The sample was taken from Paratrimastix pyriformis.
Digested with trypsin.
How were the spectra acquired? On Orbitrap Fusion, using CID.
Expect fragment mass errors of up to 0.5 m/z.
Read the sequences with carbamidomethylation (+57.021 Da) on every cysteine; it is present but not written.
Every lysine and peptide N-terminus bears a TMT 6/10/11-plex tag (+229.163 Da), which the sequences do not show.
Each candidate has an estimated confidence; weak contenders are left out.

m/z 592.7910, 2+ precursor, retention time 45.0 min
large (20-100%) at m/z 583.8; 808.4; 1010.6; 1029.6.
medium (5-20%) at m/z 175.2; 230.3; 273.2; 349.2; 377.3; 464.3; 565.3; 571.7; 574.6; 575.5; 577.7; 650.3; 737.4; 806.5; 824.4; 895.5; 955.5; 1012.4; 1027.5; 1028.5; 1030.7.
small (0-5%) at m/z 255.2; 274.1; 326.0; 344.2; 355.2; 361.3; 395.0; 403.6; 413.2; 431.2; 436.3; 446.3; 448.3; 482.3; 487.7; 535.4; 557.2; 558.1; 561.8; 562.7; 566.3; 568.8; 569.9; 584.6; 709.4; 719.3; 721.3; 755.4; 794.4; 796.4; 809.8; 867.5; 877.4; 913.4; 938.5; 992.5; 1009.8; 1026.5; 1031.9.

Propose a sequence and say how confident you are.
FSEGSSADR
How sure: high, 99%

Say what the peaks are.
175.2 is y1; 273.2 is y2-NH3; 344.2 is y3-NH3; 349.2 is a1; 377.3 is b1; 436.3 is a2; 448.3 is y4; 464.3 is b2; 535.4 is y5; 565.3 is a3; 583.8 is precursor-H2O^2; 650.3 is b4; 719.3 is b5-H2O; 721.3 is y7; 737.4 is b5; 806.5 is b6-H2O; 808.4 is y8; 824.4 is b6; 877.4 is b7-H2O; 895.5 is b7; 992.5 is b8-H2O; 1010.6 is b8

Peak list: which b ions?
b1, b2, b4, b5, b6, b7 and b8.

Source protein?
26S proteasome regulatory subunit S10B B (PAPYR_4116, A0ABQ8UMN2), residues 243 to 251.

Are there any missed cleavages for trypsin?
It has none.